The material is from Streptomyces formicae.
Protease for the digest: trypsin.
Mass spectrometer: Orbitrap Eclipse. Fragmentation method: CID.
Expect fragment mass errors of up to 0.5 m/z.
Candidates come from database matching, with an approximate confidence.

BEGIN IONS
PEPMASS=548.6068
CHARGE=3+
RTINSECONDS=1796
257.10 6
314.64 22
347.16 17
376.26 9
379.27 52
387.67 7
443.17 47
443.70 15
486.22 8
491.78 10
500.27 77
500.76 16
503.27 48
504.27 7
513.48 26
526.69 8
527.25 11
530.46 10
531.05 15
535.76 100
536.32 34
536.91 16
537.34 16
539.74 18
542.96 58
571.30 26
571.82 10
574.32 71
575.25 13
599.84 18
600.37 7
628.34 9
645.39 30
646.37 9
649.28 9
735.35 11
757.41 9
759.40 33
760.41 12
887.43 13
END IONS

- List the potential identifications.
  1. (tmtpro)-AHDEQNAAGVGDR | 99%

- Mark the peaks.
  257.10  b2 2+
347.16  y3
376.26  b1
379.27  b4 2+
443.17  b5 2+
486.22  y5-NH3
500.27  b6 2+
503.27  y5
504.27  y5 isotope
513.48  b2
527.25  b7-NH3 2+ or b7-H2O 2+
535.76  b7 2+
542.96  precursor-H2O 3+
571.30  b8 2+
574.32  y6
575.25  y6 isotope
599.84  b9 2+
600.37  a3
628.34  b3
645.39  y7
646.37  y7 isotope
649.28  b10 2+
735.35  b12 2+
757.41  b4
759.40  y8
760.41  y8 isotope
887.43  y9

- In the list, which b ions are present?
  b1, b2, b3, b4, b5, b6, b7, b8, b9, b10 and b12.